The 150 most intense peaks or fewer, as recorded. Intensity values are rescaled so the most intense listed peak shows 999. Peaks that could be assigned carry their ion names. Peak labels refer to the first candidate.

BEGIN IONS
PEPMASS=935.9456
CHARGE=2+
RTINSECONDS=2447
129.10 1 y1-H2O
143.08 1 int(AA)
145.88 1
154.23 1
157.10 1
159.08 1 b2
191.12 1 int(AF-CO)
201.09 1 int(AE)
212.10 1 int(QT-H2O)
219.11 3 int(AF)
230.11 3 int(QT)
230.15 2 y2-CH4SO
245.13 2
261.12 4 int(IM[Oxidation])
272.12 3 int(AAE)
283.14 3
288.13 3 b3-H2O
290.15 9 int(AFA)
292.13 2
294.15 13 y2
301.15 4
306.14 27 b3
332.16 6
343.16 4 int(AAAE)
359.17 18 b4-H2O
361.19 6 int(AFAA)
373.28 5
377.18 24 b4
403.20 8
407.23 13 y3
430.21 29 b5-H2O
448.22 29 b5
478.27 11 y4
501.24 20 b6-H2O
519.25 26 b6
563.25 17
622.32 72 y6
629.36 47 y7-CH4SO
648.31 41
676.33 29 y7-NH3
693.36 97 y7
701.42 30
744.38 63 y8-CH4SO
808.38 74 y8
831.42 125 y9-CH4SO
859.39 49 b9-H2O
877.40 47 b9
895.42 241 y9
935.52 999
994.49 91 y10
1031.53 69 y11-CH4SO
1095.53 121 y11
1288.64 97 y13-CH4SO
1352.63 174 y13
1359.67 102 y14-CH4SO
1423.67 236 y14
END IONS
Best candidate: SAFAAAEQTVSN[Deamidated]AGSAIM[Oxidation]K (very strong)
Formula: C78H127N21O30S; Calculated mass: 1869.8778 Da; Precursor error: -0.6 ppm; Explained intensity: 64%; Cleavages seen: 14 of 18; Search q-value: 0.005; Order taken from the database: S1-A2, E7-Q8, G14-S15, M18-K19

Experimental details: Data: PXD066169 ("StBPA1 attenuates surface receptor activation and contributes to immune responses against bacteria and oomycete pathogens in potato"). The analysed material came from Solanum tuberosum. GST-StBPA incubated with MBP-StBAK1 kinase domain (30°C, 40 min); FASP digestion with DTT/IAM and trypsin; nanoAcquity nanoLC on a C18 column with a 65 min gradient; Q Exactive, data-dependent top-10 MS/MS. Sample details: material: recombinant protein (GST-StBPA) in vitro kinase reaction; treatment: MBP-StBAK1 kinase domain. The digest was prepared with trypsin. The data come from Q Exactive.